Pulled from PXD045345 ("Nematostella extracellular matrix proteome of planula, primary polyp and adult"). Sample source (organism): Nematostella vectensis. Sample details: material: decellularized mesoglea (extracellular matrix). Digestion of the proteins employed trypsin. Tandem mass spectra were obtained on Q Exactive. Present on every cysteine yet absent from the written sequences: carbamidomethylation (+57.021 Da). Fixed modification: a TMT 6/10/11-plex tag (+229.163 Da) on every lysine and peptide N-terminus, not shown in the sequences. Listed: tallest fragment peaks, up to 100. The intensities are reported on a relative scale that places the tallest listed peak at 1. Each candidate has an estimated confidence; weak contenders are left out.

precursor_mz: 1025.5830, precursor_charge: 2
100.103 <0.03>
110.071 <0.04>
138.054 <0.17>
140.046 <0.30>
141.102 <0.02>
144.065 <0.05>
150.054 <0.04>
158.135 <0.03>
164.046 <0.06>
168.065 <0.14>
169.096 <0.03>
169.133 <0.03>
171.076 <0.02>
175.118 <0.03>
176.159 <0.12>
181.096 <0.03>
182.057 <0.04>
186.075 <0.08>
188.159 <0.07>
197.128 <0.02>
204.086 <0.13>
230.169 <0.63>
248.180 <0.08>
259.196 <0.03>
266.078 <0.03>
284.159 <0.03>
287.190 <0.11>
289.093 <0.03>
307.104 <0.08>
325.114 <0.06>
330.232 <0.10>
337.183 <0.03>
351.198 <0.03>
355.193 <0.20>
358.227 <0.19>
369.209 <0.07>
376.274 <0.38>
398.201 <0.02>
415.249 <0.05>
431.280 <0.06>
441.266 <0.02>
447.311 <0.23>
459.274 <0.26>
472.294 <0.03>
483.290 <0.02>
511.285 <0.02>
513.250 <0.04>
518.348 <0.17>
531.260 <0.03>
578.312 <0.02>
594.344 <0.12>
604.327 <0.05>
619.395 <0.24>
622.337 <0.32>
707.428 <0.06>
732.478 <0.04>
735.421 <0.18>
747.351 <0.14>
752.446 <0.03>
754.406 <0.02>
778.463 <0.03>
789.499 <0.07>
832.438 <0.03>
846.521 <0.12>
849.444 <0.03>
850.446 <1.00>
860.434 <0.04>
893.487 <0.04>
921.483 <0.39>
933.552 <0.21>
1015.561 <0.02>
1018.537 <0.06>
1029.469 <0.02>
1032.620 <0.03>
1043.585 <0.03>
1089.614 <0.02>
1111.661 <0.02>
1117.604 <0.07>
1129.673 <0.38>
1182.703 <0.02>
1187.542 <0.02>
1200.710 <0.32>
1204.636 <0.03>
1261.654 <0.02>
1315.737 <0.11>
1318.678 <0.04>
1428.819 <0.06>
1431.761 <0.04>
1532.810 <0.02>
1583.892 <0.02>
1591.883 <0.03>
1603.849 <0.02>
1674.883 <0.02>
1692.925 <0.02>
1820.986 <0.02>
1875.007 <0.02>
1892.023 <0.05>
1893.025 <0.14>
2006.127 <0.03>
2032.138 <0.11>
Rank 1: GATYLDAPVSGGITAAK
Reliability: very high, 99%
Close rivals: none in contention
Modifications: only the fixed ones
Molecular formula: C86[13C]8H154N20[15N]2O28
Monoisotopic mass: 2049.1512 Da
Mass error: +0.1 ppm
Explained intensity: 69%
Backbone bonds with an ion: 16 of 16
Source protein: 3-hydroxyisobutyrate dehydrogenase (NEMVEDRAFT_v1g178116, A7RHX8)
Protein positions: 144-160
Residues whose order the peaks leave open: none
Fragment ions: y1 376.274, y2 447.311, y3 518.348, y4 619.395, y5 732.478, y6 789.499, y7 846.521, y8 933.552, y9 1032.620, y10 1129.673, y11 1200.710, y12 1315.737, y13 1428.819, y14 1591.883, y15 1692.925, b1 287.190, b2 358.227, b3 459.274, b4 622.337, b5 735.421, b6 850.446, b7 921.483, b8 1018.537, b9 1117.604, b10 1204.636, b11 1261.654, b12 1318.678, b13 1431.761, b14 1532.810, b15 1603.849, b16 1674.883, y10-H2O 1111.661, y11-H2O 1182.703, b3-H2O 441.266, b4-H2O 604.327, b6-H2O 832.438, a1 259.196, a2 330.232, a3 431.280, a4 594.344, a5 707.428, a7 893.487, a9 1089.614, internal-AP-CO 141.102, internal-AP 169.096, internal-PV-CO 169.133, internal-PV 197.128, internal-PVS 284.159, internal-PVSGG 398.201, internal-PVSGGI 511.285, cleaved tag 230.169